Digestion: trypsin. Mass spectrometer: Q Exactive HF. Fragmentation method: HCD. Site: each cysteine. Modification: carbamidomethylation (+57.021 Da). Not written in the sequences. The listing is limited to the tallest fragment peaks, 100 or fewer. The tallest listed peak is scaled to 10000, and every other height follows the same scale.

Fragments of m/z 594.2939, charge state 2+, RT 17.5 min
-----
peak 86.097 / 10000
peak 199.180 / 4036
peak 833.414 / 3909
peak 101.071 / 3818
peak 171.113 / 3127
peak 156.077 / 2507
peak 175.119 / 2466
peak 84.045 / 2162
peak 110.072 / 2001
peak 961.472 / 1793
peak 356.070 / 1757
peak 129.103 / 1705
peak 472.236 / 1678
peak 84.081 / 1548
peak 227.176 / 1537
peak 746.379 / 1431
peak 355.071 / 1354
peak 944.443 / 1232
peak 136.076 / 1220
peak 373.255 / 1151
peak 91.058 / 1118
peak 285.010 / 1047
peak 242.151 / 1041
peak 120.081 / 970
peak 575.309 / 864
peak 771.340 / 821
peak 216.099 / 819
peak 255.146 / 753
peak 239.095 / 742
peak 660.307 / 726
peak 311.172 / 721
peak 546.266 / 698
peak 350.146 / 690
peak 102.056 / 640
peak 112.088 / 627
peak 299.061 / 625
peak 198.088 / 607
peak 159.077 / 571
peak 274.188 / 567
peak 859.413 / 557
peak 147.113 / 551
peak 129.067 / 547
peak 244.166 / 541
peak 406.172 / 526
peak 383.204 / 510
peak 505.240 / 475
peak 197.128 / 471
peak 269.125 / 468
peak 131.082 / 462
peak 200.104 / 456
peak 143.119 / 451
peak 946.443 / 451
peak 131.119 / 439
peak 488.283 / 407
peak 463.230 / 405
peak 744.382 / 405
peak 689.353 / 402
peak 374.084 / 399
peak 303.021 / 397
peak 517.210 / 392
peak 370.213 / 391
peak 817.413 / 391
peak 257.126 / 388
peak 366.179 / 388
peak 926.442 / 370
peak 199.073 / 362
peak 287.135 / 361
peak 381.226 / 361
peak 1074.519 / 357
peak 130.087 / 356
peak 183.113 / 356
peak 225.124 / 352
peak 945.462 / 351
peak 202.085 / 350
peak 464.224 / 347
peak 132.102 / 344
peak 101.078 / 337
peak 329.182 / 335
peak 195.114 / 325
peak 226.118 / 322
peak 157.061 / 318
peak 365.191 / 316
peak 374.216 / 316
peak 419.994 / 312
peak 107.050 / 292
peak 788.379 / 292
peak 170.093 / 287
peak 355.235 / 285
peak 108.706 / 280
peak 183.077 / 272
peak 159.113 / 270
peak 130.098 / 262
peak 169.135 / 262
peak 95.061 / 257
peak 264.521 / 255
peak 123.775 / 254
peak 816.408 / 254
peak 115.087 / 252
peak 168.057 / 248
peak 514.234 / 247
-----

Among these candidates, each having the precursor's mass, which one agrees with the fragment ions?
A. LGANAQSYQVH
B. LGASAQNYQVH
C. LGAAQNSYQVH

Chosen: B (LGASAQNYQVH). Matches among the b and y ions: 7 for A, 11 for B and 7 for C.

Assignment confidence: near certain
Fragment matches:
| m/z | ion |
|---|---|
| 86.10 | imm(L/I) |
| 101.07 | imm(Q) |
| 171.11 | b2 |
| 156.08 | y1 |
| 84.05 | imm(Q-NH3) |
| 110.07 | imm(H) |
| 136.08 | imm(Y) |
| 242.15 | b3 |
| 771.34 | y6-NH3 |
| 216.10 | internal-GAS |
| 255.15 | y2 |
| 660.31 | y5 |
| 311.17 | b4-H2O |
| 546.27 | y4 |
| 198.09 | internal-GAS-H2O |
| 859.41 | y7 |
| 406.17 | internal-QNY |
| 383.20 | y3 |
| 505.24 | internal-NYQV |
| 269.13 | internal-SAQ-H2O |
| 143.12 | a2 |
| 946.44 | y8 |
| 366.18 | y3-NH3 |
| 287.14 | internal-SAQ |
| 329.18 | b4 |
| 365.19 | y3-H2O |
| 788.38 | y6 |